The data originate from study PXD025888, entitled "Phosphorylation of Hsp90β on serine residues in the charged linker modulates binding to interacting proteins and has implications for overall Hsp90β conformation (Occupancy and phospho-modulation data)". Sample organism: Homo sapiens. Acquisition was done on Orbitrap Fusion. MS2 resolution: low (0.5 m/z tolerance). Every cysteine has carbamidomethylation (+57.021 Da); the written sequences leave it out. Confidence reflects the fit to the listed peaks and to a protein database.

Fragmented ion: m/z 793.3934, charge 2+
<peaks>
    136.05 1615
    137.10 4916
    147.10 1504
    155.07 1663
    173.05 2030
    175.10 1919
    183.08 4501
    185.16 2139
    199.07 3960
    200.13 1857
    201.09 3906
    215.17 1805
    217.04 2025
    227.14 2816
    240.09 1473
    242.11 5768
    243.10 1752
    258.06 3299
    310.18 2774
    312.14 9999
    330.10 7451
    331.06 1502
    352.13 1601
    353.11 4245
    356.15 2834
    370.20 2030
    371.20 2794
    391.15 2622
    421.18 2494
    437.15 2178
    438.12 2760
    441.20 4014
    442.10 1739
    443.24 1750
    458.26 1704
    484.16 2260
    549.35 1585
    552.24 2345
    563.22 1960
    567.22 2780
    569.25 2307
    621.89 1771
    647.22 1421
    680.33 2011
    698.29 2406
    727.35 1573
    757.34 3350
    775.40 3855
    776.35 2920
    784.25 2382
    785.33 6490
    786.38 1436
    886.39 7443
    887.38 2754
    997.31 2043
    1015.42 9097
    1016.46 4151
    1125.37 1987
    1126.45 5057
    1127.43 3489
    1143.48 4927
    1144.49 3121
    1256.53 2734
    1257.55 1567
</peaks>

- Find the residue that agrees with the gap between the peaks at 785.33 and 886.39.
  The residue mass of threonine (T) is 101.05, which matches the gap of 101.06.

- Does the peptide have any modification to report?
  Yes. What should be reported: a heavy SILAC label on K14.

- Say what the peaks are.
  155.07 (y1) | 242.11 (y2) | 370.20 (y3) | 441.20 (y4) | 569.25 (y5) | 698.29 (y6) | 785.33 (y7) | 886.39 (y8) | 1015.42 (y9) | 1143.48 (y10) | 1256.53 (y11) | 201.09 (b2) | 330.10 (b3) | 443.24 (b4) | 137.10 (y1-H2O) | 352.13 (y3-H2O) | 353.11 (y3-NH3) | 552.24 (y5-NH3) | 680.33 (y6-H2O) | 183.08 (b2-H2O) | 312.14 (b3-H2O) | 173.05 (a2) | 786.38 (y7 isotope) | 887.38 (y8 isotope) | 1016.46 (y9 isotope) | 1144.49 (y10 isotope) | 1257.55 (y11 isotope)

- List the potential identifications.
    LSELQETSEQAQSK(+8.01), 0.99

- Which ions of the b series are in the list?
  b2, b3 and b4.